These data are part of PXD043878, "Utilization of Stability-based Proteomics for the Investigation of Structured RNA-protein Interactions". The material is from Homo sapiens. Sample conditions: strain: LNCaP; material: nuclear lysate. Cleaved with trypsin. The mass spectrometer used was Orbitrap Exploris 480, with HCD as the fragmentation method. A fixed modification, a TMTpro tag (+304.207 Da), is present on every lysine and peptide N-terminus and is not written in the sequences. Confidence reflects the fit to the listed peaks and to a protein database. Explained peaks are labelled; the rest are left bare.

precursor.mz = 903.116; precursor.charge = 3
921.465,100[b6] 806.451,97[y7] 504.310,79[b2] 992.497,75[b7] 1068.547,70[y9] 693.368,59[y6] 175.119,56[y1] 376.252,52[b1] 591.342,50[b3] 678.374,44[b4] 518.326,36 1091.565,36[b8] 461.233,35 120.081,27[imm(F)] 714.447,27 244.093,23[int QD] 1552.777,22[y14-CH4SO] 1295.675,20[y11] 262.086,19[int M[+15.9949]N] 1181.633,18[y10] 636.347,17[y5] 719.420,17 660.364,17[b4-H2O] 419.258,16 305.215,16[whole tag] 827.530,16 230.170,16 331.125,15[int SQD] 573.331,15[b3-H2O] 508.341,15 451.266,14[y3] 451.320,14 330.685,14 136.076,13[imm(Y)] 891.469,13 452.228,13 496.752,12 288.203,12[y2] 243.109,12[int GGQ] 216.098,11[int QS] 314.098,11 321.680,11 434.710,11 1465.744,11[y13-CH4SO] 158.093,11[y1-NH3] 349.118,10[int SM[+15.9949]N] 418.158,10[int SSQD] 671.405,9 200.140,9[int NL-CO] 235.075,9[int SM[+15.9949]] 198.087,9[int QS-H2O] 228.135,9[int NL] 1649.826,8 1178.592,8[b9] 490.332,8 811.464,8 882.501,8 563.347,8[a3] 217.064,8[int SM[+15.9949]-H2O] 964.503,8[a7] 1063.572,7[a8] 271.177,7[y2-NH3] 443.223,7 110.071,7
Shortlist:
#1 AQSSQDAVSSM[+15.9949]NLFDLGGQYLR [99%]
Formula: C109[13C]7H184N30[15N]2O40S | Intensity explained: 77% | Neutral mass: 2706.326 Da